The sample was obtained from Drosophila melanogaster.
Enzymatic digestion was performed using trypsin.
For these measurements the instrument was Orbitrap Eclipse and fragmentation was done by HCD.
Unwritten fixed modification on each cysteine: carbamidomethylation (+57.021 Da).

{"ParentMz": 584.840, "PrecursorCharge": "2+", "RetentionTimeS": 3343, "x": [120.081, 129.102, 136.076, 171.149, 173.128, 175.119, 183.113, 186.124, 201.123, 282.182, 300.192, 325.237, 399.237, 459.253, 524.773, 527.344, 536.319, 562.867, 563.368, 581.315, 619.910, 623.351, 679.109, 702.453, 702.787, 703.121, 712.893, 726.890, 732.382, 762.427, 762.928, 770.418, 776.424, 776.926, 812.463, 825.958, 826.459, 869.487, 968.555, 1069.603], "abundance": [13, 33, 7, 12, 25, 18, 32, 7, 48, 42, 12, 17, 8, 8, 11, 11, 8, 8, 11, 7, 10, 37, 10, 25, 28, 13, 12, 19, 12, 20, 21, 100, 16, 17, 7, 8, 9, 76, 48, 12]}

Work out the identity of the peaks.
120.081: imm(F) | 173.128: a2 | 175.119: y1 | 183.113: b2-H2O | 201.123: b2 | 282.182: b3-H2O | 300.192: b3 | 536.319: y4 | 623.351: y5 | 770.418: y6 | 869.487: y7 | 968.555: y8 | 1069.603: y9

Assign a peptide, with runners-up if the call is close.
VTVVFSTIFR (high)

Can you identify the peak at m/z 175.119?
At m/z 175.119 the ion is y1, which denotes the last residue (R), charge 1+.

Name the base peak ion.
The signal at m/z 770.418 corresponds to y6, namely the last 6 residues (FSTIFR), charge 1+.

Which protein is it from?
Actin-related protein 2/3 complex subunit 2 (Arpc2, Q9VIM5), residues 161 to 170.

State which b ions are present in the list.
b2 and b3.